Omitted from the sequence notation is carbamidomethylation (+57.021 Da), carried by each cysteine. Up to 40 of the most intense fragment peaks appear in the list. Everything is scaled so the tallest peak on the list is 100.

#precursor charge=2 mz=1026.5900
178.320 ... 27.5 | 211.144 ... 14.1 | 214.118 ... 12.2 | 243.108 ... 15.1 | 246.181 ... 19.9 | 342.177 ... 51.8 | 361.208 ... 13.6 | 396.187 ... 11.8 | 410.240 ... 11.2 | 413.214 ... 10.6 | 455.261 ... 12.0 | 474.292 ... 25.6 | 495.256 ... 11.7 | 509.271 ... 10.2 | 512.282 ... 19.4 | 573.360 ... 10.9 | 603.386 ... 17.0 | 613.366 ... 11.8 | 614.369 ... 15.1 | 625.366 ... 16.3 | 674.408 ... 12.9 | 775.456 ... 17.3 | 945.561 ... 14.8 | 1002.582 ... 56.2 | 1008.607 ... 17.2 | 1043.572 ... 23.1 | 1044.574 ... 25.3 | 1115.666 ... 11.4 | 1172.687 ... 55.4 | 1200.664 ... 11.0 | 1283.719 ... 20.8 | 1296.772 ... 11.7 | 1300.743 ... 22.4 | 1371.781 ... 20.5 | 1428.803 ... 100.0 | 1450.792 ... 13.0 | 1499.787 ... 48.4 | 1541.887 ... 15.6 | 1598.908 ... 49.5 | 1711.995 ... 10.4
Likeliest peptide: ITQATLEHLDLLTPLFVK
P(correct): 60%
Alternatives: something unlisted 40%
Measured neutral mass: 2051.165 Da
Explained peaks: 246.181 y2, 603.386 y5
Likely interfering peptide: VNQLGIGAQGLGGLTTVLDVK, charge 2, m/z 1027.09; its peaks: 214.118 b2, 342.177 b3, 361.208 y3, 455.261 b4, 474.292 y4, 512.282 b5, 573.360 y5, 625.366 b6, 674.408 y6, 775.456 y7, 945.561 y9, 1002.582 y10, 1115.666 y11, 1172.687 y12, 1300.743 y13, 1371.781 y14, 1428.803 y15, 1541.887 y16, 1598.908 y17, 1711.995 y18

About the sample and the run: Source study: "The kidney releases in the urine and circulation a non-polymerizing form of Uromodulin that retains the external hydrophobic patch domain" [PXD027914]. The sample: organism: Homo sapiens; method: Orbitrap Fusion Lumos, trypsin digest, EThcD. Proteins were digested with trypsin. Fragmentation | HCD.